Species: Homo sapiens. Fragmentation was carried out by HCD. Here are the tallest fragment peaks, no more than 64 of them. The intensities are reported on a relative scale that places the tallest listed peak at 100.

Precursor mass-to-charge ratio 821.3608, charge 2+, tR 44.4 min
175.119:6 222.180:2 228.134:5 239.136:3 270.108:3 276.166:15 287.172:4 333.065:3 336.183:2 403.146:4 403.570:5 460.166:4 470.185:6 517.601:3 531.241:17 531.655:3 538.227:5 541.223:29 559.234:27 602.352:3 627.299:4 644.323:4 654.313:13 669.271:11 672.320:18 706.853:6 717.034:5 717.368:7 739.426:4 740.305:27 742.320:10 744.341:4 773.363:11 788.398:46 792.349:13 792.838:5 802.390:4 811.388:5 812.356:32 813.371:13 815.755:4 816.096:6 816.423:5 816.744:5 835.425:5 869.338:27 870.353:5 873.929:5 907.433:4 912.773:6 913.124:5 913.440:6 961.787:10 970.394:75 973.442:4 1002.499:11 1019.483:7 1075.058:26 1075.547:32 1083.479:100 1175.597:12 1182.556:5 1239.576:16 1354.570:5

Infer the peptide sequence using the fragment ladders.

The precursor ion at m/z 821.3608 carries charge 2+, so its neutral mass is 1640.707 Da.

y-ion ladder, read starting at the C-terminus, from H2O plus a proton (19.018):
y1 175.119: +156.101 = R
y2 276.166: +101.047 = T
y4 538.227: +262.061 = a gap that fits D + M(+15.99), or M + M (order open)
y5 669.271: +131.044 = M
y6 740.305: +71.034 = A
y7 869.338: +129.033 = E
y8 970.394: +101.056 = T
y9 1083.479: +113.085 = L/I
y10 1182.556: +99.077 = V
y11 1239.576: +57.020 = G
From: last y ion; to: whole peptide (MH+); difference: 402.14 = unidentified residues

b ions read from the N-terminal end; the starting point is a proton (1.007):
b ion 403.146: +402.139 = unidentified residues
b ion 460.166: +57.020 = G
b ion 559.234: +99.068 = V
b ion 672.320: +113.086 = L/I
b ion 773.363: +101.043 = T
b ion 973.442: +200.079 = a gap that fits A + E (order open)

From these steps alone: {402.139}GVLTEAM{262.061}TR. L = Leu or Ile.

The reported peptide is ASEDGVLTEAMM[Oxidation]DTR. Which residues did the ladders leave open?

- ASED: calculated 402.139, observed 402.139
- M[Oxidation]D: calculated 262.062, observed 262.061
Whole peptide: calculated 1640.702 Da, measured 1640.707.

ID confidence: 0.85
Annotation:
175.119,y1
270.108,b3-H2O
276.166,y2
403.146,b4
460.166,b5
531.241,a6
538.227,y4
541.223,b6-H2O
559.234,b6
644.323,a7
654.313,b7-H2O
669.271,y5
672.320,b7
740.305,y6
742.320,y13^2
773.363,b8
812.356,prec-H2O^2
869.338,y7
970.394,y8
973.442,b10
1019.483,y9-CH4SO
1083.479,y9
1182.556,y10
1239.576,y11